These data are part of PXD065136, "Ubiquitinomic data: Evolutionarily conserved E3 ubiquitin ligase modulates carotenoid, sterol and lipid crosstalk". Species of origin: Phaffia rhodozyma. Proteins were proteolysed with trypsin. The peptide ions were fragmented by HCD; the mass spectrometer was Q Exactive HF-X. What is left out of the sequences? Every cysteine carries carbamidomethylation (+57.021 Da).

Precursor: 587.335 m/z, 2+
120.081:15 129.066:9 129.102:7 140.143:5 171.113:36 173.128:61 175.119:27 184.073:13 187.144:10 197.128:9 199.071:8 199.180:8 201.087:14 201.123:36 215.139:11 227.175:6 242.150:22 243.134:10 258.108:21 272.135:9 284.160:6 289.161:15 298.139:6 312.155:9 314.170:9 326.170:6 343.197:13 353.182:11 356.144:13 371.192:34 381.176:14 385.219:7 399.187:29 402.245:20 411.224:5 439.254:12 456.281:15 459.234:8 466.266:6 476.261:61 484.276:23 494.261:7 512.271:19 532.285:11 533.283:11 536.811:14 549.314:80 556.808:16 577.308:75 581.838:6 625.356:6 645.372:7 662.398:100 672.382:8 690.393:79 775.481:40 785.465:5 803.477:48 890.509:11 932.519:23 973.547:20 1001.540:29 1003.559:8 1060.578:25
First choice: LGAELLTPFGR
Probability correct: 99%
Competing matches: nothing close
Elemental formula: C54H88N14O15
From protein: Acid phosphatase (A0A0F7SV22)
Residues: 196-206
Protein's organism: Phaffia rhodozyma
Peaks accounted for:
120.081 15 imm F
129.066 9 internal GA
129.102 7 ?
140.143 5 ?
171.113 36 b(2)
173.128 61 ?
175.119 27 y(1)
184.073 13 ?
187.144 10 internal LT-CO
197.128 9 internal LT-H2O
199.071 8 ?
199.180 8 internal LL-CO
201.087 14 internal AE
201.123 36 ?
215.139 11 internal LT
227.175 6 internal LL
242.150 22 b(3)
243.134 10 internal EL
258.108 21 internal GAE
272.135 9 ?
284.160 6 ?
289.161 15 y(5)++
298.139 6 ?
312.155 9 ?
314.170 9 internal AEL
326.170 6 ?
343.197 13 a(4)
353.182 11 b(4)-H2O
356.144 13 ?
371.192 34 b(4)
381.176 14 ?
385.219 7 ?
399.187 29 ?
402.245 20 y(7)++
411.224 5 ?
439.254 12 ?
456.281 15 a(5)
459.234 8 y(4)-NH3
466.266 6 b(5)-H2O
476.261 61 y(4)
484.276 23 b(5)
494.261 7 ?
512.271 19 ?
532.285 11 ?
533.283 11 ?
536.811 14 ?
549.314 80 ?
556.808 16 ?
577.308 75 y(5)
581.838 6 ?
625.356 6 ?
645.372 7 ?
662.398 100 ?
672.382 8 y(6)-H2O
690.393 79 y(6)
775.481 40 ?
785.465 5 y(7)-H2O
803.477 48 y(7)
890.509 11 ?
932.519 23 y(8)
973.547 20 ?
1001.540 29 ?
1003.559 8 y(9)
1060.578 25 y(10)